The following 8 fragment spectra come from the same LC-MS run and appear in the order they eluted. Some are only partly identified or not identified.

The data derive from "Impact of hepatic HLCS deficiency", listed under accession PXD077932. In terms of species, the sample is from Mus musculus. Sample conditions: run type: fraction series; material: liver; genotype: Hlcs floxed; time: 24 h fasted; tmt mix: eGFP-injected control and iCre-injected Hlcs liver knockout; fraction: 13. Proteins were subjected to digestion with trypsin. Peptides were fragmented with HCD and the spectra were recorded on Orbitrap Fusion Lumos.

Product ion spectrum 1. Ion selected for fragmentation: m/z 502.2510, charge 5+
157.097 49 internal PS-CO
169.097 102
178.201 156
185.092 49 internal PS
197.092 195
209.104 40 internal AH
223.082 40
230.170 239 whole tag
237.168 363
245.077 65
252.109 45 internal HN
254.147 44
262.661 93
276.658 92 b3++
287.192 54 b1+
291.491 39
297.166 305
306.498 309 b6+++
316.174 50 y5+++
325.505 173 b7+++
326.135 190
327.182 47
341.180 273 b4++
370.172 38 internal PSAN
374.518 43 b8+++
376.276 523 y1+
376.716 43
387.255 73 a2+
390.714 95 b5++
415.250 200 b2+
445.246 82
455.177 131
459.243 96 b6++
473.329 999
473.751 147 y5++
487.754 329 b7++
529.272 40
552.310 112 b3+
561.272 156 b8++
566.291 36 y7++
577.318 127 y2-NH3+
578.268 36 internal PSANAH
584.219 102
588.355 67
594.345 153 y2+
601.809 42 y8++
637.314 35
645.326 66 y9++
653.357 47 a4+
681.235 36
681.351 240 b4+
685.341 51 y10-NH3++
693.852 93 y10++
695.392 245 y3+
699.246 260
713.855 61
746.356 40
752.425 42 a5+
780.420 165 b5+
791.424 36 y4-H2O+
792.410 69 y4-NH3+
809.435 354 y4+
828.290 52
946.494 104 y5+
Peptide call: [TMT6plex]-GQHEVHGM[Oxidation]PSANAHNTW[Dioxidation]K[TMT6plex]
Posterior probability: 0.90
Close rivals: none close
PTMs: a TMT 6/10/11-plex tag on the N-terminus, oxidation on M8, dioxidation on W17 and a TMT 6/10/11-plex tag on K18
Monoisotopic mass: 2506.2177 Da
Precursor mass error: +0.4 ppm
Protein match: Stromal cell-derived factor 2-like protein 1 (Sdf2l1, Q9ESP1)

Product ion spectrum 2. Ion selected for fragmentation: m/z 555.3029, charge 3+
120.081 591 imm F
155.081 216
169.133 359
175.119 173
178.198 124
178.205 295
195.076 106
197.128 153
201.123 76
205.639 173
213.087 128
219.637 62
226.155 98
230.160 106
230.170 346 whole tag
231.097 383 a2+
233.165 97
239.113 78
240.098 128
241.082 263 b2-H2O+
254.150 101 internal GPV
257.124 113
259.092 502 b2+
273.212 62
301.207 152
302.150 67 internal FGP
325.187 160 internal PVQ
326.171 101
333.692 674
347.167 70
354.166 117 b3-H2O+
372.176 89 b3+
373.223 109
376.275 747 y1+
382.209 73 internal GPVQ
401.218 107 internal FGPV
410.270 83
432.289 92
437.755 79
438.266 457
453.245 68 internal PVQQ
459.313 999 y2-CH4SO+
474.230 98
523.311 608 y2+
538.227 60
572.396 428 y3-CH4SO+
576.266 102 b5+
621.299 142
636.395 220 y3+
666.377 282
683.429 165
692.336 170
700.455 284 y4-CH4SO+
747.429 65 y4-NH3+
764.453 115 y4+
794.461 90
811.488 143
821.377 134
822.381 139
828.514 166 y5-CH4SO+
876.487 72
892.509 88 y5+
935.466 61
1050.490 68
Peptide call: EEIFGPVQQIM[Oxidation]K[TMT6plex]
Posterior probability: 0.99
Close rivals: none close
PTMs: oxidation on M11 and a TMT 6/10/11-plex tag on K12
Monoisotopic mass: 1662.8854 Da
Precursor mass error: +0.9 ppm

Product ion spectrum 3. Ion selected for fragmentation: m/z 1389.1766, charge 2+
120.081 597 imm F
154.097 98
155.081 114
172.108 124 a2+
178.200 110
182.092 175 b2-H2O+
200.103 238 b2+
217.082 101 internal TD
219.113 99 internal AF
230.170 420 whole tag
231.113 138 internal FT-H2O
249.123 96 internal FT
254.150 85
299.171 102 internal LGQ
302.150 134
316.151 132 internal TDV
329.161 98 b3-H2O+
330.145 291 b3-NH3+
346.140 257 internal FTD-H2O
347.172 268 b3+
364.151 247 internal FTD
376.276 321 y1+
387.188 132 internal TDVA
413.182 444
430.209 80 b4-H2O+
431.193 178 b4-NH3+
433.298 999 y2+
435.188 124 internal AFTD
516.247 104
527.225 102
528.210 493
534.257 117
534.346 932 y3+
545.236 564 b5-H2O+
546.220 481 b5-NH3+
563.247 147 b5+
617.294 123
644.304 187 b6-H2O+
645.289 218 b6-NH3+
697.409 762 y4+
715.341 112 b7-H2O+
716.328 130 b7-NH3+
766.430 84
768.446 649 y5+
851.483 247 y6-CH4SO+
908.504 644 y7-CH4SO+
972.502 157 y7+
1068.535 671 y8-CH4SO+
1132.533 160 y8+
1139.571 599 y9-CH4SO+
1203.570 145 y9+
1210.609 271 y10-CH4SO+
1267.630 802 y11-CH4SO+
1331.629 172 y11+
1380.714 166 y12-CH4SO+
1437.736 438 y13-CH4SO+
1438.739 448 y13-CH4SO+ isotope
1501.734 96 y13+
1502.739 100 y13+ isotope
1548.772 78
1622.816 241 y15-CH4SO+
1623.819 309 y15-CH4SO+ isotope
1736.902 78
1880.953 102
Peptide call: QAFTDVATGSLGQGLGAAC[Carbamidomethyl]GM[Oxidation]AYTGK[TMT6plex]
Posterior probability: 0.99
Close rivals: none close
PTMs: carbamidomethylation on C19, oxidation on M21 and a TMT 6/10/11-plex tag on K26
Monoisotopic mass: 2776.3363 Da
Precursor mass error: +0.8 ppm
Protein match: Transketolase (Tkt, P40142)

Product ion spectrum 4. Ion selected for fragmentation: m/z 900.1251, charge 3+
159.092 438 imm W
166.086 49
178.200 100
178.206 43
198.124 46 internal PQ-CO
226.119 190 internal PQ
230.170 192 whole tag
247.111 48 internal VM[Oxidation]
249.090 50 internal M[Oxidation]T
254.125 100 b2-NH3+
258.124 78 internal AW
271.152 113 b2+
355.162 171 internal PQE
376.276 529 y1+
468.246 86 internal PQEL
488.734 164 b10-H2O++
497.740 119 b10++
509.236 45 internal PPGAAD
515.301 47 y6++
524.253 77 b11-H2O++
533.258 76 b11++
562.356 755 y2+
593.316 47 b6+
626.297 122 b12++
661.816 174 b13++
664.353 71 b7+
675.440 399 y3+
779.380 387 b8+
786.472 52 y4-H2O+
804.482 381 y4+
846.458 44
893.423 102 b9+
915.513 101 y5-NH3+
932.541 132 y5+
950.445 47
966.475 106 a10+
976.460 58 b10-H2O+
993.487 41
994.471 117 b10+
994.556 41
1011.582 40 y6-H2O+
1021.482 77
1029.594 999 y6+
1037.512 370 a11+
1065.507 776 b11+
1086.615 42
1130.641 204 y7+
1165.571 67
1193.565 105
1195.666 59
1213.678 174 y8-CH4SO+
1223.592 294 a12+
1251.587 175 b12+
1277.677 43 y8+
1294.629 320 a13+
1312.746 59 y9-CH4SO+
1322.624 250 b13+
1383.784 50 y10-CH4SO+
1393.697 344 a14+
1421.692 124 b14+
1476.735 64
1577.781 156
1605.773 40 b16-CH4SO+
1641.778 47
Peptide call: NRPPGAADNTAWAVM[Oxidation]TPQELWK[TMT6plex]
Posterior probability: 0.99
Close rivals: none close
PTMs: oxidation on M15 and a TMT 6/10/11-plex tag on K22
Monoisotopic mass: 2697.3536 Da
Precursor mass error: -0.1 ppm
Protein match: Clustered mitochondria protein homolog (Cluh, Q5SW19)

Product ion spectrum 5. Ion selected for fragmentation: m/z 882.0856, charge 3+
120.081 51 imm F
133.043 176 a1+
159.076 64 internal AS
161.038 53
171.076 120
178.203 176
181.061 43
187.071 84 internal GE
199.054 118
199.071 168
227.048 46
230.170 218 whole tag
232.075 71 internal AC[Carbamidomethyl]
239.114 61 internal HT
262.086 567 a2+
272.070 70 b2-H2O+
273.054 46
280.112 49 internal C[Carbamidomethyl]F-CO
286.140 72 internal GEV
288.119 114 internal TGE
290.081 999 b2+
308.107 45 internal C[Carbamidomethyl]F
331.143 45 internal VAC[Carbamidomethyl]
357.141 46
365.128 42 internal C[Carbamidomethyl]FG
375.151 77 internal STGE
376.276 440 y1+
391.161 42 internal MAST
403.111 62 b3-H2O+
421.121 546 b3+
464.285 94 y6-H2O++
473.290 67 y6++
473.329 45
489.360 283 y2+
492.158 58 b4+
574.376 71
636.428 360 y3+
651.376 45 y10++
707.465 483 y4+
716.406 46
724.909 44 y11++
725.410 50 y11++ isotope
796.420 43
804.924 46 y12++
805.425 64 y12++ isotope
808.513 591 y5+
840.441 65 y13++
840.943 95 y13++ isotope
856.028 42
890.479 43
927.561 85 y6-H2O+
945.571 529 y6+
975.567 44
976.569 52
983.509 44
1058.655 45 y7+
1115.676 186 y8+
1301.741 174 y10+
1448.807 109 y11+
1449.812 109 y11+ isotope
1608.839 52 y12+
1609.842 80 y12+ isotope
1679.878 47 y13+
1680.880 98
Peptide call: C[Carbamidomethyl]EMASTGEVAC[Carbamidomethyl]FGEGIHTAFLK[TMT6plex]
Posterior probability: 0.99
Close rivals: none close
PTMs: carbamidomethylation on C1, carbamidomethylation on C11 and a TMT 6/10/11-plex tag on K22
Monoisotopic mass: 2643.2334 Da
Precursor mass error: +0.6 ppm
Protein match: Carbamoyl-phosphate synthase [ammonia], mitochondrial (Cps1, Q8C196)

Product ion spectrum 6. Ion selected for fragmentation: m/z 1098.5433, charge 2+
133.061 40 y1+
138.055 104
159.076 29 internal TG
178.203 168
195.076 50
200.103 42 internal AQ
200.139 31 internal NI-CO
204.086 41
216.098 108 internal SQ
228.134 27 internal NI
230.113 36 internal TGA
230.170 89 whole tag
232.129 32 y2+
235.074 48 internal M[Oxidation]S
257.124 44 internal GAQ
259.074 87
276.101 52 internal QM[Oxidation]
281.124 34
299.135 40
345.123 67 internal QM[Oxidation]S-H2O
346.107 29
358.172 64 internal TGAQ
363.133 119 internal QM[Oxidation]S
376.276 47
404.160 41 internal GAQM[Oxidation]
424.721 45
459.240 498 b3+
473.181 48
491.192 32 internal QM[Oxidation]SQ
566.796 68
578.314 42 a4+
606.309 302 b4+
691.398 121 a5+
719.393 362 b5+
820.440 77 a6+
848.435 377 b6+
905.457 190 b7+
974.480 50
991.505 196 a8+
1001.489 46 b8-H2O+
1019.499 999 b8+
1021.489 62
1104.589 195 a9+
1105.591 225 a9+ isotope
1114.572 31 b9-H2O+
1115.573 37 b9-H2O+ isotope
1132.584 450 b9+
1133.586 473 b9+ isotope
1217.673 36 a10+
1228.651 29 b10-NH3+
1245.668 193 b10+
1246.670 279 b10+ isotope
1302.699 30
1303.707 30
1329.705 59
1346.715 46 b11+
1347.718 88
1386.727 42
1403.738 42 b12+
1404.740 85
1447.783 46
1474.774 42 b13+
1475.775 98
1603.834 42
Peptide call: [TMT6plex]-GGDFLEGNIITGAQM[Oxidation]SQVN
Posterior probability: 0.99
Close rivals: none close
PTMs: a TMT 6/10/11-plex tag on the N-terminus and oxidation on M15
Monoisotopic mass: 2195.0731 Da
Precursor mass error: -0.5 ppm

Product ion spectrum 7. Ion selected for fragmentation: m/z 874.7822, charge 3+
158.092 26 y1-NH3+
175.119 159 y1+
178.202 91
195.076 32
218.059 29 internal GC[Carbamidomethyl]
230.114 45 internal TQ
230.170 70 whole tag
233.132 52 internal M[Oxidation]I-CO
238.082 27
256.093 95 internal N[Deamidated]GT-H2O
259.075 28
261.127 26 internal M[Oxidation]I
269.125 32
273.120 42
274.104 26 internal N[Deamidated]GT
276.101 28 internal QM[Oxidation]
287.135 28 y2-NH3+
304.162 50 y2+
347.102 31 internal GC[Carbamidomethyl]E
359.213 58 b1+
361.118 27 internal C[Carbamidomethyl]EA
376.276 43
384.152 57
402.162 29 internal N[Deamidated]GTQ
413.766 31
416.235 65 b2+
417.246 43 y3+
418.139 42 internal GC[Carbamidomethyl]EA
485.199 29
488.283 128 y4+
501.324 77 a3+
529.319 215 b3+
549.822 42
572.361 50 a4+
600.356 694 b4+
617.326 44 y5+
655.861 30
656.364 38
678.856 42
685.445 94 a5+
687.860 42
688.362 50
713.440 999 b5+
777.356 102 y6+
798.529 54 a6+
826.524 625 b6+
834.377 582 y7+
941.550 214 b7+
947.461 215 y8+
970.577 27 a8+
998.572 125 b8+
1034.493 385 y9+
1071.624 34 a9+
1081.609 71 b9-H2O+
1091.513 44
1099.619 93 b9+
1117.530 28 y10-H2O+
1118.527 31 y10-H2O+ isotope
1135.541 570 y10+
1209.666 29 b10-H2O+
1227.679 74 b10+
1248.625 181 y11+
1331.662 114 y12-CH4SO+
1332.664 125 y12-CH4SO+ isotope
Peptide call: [TMT6plex]-EGLALIN[Deamidated]GTQM[Oxidation]ITSLGC[Carbamidomethyl]EALER
Posterior probability: 0.99
Close rivals: none close
PTMs: a TMT 6/10/11-plex tag on the N-terminus, deamidation on N7, oxidation on M11 and carbamidomethylation on C17
Monoisotopic mass: 2621.3243 Da
Precursor mass error: +0.2 ppm
Protein match: Histidine ammonia-lyase (Hal, P35492)

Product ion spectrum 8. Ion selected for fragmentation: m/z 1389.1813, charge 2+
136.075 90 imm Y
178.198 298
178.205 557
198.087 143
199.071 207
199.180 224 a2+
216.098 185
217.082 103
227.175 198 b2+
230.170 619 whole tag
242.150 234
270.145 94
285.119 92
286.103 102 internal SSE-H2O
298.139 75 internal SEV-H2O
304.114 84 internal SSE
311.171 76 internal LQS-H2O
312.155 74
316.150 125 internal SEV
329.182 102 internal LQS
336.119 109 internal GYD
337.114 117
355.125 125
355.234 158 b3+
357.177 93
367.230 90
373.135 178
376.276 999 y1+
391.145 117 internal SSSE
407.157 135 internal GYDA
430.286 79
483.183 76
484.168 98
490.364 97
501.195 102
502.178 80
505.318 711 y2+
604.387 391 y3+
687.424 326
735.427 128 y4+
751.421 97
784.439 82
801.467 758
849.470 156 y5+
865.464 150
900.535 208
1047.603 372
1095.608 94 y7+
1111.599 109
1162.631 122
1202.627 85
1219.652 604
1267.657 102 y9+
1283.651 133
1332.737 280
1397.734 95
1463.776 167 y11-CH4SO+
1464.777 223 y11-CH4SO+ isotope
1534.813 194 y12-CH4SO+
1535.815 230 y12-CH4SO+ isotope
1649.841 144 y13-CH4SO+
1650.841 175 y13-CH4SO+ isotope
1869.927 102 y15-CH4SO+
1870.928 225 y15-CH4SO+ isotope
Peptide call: ILQSSSEVGYDAM[Oxidation]LGDFVNMVEK[TMT6plex]
Posterior probability: 0.55
Close rivals: ILQSSSEVGYDAMLGDFVNM[Oxidation]VEK[TMT6plex] (0.35)
Localization is not certain.
Protein match: 60 kDa heat shock protein, mitochondrial (Hspd1, P63038)